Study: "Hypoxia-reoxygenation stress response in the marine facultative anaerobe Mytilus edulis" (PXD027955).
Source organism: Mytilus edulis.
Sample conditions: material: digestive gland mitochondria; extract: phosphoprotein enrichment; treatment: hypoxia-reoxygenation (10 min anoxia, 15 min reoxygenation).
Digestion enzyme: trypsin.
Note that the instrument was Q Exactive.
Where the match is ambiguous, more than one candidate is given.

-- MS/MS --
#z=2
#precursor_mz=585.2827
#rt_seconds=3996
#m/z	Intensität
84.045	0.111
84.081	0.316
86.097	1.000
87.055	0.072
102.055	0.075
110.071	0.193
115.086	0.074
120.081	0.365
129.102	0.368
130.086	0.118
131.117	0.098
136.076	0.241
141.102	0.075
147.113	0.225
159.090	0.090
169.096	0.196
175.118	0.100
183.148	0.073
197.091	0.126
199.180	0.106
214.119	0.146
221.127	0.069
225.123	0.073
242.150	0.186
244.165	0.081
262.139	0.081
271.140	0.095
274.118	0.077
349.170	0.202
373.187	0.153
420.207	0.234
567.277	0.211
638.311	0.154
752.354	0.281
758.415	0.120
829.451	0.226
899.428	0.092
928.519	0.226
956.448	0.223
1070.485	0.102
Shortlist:
  VNGFNAFASDK - 0.99
Calculated mass: 1168.5513 Da | Cleavages seen: 10 of 10 | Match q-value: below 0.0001 | Protein's organism: Mytilus edulis | Residues the ladder does not order: none
What each peak is:
84.081 immonium K-NH3
87.055 immonium N
120.081 immonium F
129.102 y1-H2O
130.086 y1-NH3
147.113 y1
197.091 b2-NH3
214.119 b2
262.139 y2
271.140 b3
349.170 y3
420.207 y4
567.277 y5
638.311 y6
752.354 y7
899.428 y8
956.448 y9
1070.485 y10